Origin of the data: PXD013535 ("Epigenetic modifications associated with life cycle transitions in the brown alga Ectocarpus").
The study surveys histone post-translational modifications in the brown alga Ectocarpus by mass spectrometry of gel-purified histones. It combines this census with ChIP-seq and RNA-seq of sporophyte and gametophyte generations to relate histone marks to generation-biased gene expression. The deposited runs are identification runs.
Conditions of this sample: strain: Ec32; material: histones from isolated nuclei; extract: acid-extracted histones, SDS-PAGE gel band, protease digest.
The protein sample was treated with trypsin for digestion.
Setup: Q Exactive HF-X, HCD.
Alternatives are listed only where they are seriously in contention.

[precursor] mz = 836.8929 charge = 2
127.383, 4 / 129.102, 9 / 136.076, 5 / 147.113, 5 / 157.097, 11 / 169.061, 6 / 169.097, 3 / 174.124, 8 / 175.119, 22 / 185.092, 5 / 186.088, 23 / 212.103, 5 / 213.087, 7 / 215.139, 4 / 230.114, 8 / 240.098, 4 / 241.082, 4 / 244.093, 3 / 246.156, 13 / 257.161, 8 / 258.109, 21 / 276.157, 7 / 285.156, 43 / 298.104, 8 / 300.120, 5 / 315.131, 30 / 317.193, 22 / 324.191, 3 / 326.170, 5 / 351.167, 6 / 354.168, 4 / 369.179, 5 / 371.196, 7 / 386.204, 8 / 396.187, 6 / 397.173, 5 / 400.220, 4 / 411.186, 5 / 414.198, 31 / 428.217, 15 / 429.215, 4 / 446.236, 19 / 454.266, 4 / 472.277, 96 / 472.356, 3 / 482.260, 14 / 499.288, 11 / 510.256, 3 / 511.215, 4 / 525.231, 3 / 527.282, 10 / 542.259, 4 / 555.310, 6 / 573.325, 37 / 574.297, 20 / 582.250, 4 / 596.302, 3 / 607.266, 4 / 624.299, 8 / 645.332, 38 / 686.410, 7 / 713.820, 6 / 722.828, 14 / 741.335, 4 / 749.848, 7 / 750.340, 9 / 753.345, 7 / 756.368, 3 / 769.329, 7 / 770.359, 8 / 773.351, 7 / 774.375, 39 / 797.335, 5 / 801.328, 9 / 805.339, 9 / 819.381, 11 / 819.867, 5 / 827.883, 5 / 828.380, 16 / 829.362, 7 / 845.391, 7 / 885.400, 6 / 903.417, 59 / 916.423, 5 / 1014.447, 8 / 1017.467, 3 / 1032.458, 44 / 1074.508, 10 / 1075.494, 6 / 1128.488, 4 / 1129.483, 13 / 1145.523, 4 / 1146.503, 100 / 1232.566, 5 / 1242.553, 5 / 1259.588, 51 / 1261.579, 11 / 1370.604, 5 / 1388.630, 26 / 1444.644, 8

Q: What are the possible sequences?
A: {"VGQELNEEEAQEAAR": "near certain"}

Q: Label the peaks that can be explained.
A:
- a2, 129.102
- b2, 157.097
- y1, 175.119
- internal-GQ, 186.088
- internal-QE-CO, 230.114
- internal-QE-H2O, 240.098
- internal-NE, 244.093
- y2, 246.156
- a3, 257.161
- internal-QE, 258.109
- b3, 285.156
- internal-GQE, 315.131
- y3, 317.193
- a4, 386.204
- b4-H2O, 396.187
- b4-NH3, 397.173
- b4, 414.198
- internal-GQEL, 428.217
- y4, 446.236
- a5, 499.288
- b5-NH3, 510.256
- b5, 527.282
- y5, 574.297
- b6-NH3, 624.299
- y6, 645.332
- y13-H2O^2, 749.848
- y13-NH3^2, 750.340
- b7-NH3, 753.345
- y7-H2O, 756.368
- y7, 774.375
- prec-H2O^2, 827.883
- prec-NH3^2, 828.380
- y8-H2O, 885.400
- y8, 903.417
- y9-H2O, 1014.447
- y9, 1032.458
- y10-H2O, 1128.488
- y10-NH3, 1129.483
- y10, 1146.503
- y11-NH3, 1242.553
- y11, 1259.588
- y12, 1388.630

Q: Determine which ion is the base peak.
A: The peak at m/z 1146.503 is assigned to y10, which represents the last 10 residues (NEEEAQEAAR), charge 1+.

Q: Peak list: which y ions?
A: y1, y2, y3, y4, y5, y6, y7, y8, y9, y10, y11 and y12.

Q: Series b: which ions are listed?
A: b2, b3, b4 and b5.